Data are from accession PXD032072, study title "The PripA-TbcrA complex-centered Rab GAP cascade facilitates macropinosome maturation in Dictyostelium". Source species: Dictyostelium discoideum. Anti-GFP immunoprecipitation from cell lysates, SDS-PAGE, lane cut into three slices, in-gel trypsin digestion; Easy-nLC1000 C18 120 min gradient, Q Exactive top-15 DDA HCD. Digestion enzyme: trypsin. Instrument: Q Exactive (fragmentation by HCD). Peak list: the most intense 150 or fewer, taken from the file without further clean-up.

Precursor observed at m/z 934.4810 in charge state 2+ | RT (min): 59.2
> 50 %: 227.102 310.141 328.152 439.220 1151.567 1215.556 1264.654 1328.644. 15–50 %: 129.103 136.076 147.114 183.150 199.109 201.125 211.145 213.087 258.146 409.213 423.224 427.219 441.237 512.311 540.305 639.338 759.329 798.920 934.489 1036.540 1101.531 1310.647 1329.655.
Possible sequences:
1. LPETVLDSNLM(ox)SLYEK - 90%
Chemical formula: C82H134N18O29S
Precursor mass error: +10.1 ppm
Backbone bonds with an ion: 7 of 15
Residues whose order the peaks leave open: L1-P2, E3-T4, D7-M11, S12-L13, Y14-E15
Explained peaks:
y1 147.114
y3 439.220
y5 639.338
y10 1215.556
y11 1328.644
b2 211.145
b4 441.237
b5 540.305
y1-H2O 129.103
y2-H2O 258.146
y9-CH4SO 1036.540
y10-CH4SO 1151.567
y11-CH4SO 1264.654
b4-H2O 423.224
a2 183.150
a5 512.311
int PE-CO 199.109
int TV 201.125
int PE 227.102
int PET-H2O 310.141
int PET 328.152
int PETV 427.219
imm Y 136.076
y11 M+1 1329.655